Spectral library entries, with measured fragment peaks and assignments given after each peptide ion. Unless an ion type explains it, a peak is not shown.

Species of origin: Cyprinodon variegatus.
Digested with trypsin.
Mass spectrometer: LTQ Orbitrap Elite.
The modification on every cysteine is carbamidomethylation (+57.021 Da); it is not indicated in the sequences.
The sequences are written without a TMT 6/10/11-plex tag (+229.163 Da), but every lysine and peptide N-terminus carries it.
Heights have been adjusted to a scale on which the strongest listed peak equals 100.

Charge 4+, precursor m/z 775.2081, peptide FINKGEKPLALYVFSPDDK
120.081 (12) (immonium F)
136.076 (11) (immonium Y)
230.170 (58) (cleaved tag)
376.275 (24) (y1+)
491.303 (13) (y2+)
572.366 (14) (b9+++)
606.331 (17) (y3+)
633.739 (14) (b11+++)
703.382 (45) (y4+)
790.414 (18) (y5+)
937.479 (10) (y6+)
1031.637 (10) (b12++)
1687.075 (32) (a9+)
1715.077 (22) (b9+)
1758.124 (22) (a10+)
1786.113 (100) (b10+)
1871.203 (22) (a11+)
1899.194 (71) (b11+)
2034.267 (20) (a12+)
2062.258 (45) (b12+)
Probability correct: 99%

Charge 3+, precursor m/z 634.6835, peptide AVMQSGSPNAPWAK
159.092 (11) (immonium W)
230.170 (100) (cleaved tag)
283.140 (25) (int PNA)
301.208 (24) (b1+)
376.276 (53) (y1+)
400.276 (54) (b2+)
447.313 (86) (y2+)
531.317 (55) (b3+)
659.377 (31) (b4+)
730.446 (86) (y4+)
746.405 (22) (b5+)
803.425 (16) (b6+)
862.461 (21) (a7+)
872.445 (11) (b7-H2O+)
890.463 (35) (b7+)
Probability correct: 99%

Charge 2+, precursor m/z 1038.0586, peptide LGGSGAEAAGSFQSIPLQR
120.081 (12) (immonium F)
175.119 (33) (y1+)
183.150 (10) (int IP-CO)
211.144 (8) (int IP)
230.170 (100) (cleaved tag)
286.151 (11) (y2-NH3+)
315.260 (23) (a1+)
339.203 (10) (int PLQ)
343.255 (17) (b1+)
399.236 (9) (y3-NH3+)
457.298 (8) (b3+)
496.289 (24) (y4-NH3+)
513.315 (51) (y4+)
544.329 (11) (b4+)
601.350 (10) (b5+)
672.387 (12) (b6+)
773.431 (9) (a7+)
801.433 (33) (b7+)
872.466 (17) (b8+)
943.499 (16) (b9+)
1000.524 (14) (b10+)
1059.564 (9) (a11+)
1087.553 (22) (b11+)
1274.677 (9) (y12+)
1362.683 (13) (b13+)
1732.848 (18) (y18+)
Probability correct: 99%

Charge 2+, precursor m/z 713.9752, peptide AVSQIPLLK
230.170 (95) (cleaved tag)
273.212 (25) (a1+)
301.207 (51) (b1+)
372.281 (16) (a2+)
376.276 (36) (y1+)
400.276 (31) (b2+)
487.307 (31) (b3+)
489.359 (22) (y2+)
587.371 (42) (a4+)
597.354 (22) (b4-H2O+)
615.366 (100) (b4+)
699.497 (92) (y4+)
700.454 (17) (a5+)
728.449 (44) (b5+)
938.586 (7) (b7+)
1027.670 (7) (y7+)
1426.940 (22) (precursor+)
Probability correct: 99%